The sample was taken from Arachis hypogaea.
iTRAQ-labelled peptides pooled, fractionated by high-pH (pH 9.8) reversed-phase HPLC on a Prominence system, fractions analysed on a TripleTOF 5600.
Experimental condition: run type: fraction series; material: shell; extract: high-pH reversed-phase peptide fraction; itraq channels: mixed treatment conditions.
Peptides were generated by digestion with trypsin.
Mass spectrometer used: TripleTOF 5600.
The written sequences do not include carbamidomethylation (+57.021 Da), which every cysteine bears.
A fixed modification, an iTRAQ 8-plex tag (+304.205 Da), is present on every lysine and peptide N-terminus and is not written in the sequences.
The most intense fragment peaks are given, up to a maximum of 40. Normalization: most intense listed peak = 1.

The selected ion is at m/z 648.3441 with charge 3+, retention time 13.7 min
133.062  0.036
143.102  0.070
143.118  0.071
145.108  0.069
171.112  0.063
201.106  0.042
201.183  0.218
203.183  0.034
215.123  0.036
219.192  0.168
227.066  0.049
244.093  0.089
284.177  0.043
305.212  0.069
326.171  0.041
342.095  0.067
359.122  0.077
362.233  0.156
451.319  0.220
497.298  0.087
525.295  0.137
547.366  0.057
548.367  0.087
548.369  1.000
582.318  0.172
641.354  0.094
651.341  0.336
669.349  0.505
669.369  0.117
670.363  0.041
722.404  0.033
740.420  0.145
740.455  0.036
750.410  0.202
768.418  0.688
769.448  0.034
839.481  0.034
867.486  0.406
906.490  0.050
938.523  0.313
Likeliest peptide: GYGSVVAVDQDPK
Probability correct: 0.99
Formula: C72[13C]14H139N21[15N]2O27 | Precursor error: -26.6 ppm | Explained intensity: 77% | Order taken from the database: V8-D11
Peak annotations:
548.37 y2
768.42 b5
669.35 b4
867.49 b6
651.34 b4-H2O
938.52 b7
451.32 y1
750.41 b5-H2O
582.32 b3
362.23 b1
740.42 a5
525.30 b2
641.35 a4
244.09 internal DQ
497.30 a2
143.12 internal VA-CO
305.21 cleaved tag
171.11 internal VA